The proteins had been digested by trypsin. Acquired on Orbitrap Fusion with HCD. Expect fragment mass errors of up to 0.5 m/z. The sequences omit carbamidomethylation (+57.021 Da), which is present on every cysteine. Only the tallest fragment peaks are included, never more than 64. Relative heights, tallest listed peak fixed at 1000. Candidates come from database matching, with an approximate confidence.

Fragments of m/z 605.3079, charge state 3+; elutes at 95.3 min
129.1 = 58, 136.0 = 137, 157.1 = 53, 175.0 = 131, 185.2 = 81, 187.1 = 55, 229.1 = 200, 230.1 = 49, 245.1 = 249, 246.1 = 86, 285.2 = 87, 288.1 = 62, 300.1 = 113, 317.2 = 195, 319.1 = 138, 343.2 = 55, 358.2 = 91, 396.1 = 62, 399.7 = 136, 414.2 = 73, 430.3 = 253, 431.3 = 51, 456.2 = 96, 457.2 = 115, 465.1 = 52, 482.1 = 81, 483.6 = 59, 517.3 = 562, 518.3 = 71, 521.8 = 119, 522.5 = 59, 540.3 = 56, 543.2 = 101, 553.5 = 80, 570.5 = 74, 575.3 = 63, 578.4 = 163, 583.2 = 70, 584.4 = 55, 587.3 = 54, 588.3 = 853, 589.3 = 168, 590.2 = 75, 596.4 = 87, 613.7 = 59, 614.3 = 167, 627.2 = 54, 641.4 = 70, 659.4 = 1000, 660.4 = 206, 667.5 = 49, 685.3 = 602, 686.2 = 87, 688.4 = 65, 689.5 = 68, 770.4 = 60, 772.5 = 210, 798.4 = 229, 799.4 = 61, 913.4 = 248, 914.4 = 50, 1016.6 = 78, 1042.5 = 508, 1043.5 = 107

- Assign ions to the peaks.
  y_1-18: 157.1
y_1: 175.0
y_2-17: 229.1
y_2: 246.1
b_2: 285.2
y_3-17: 300.1
y_3: 317.2
b_6^2: 343.2
b_7^2: 399.7
b_3: 414.2
y_4: 430.3
y_4+i: 431.3
b_8^2: 457.2
y_5: 517.3
y_5+i: 518.3
b_9^2: 521.8
b_4: 543.2
b_10^2: 578.4
y_6: 588.3
y_6+i: 589.3
y_7-18: 641.4
y_7: 659.4
y_7+i: 660.4
b_6: 685.3
b_6+i: 686.2
a_7: 770.4
y_8: 772.5
b_7: 798.4
b_7+i: 799.4
b_8: 913.4
b_8+i: 914.4
y_10: 1016.6
b_9: 1042.5
b_9+i: 1043.5

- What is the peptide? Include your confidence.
  HFEEAALDELAASIAAR
Confidence in the match: very strong, 99%

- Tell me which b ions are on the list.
  b2, b3, b4, b6, b7, b8, b9 and b10.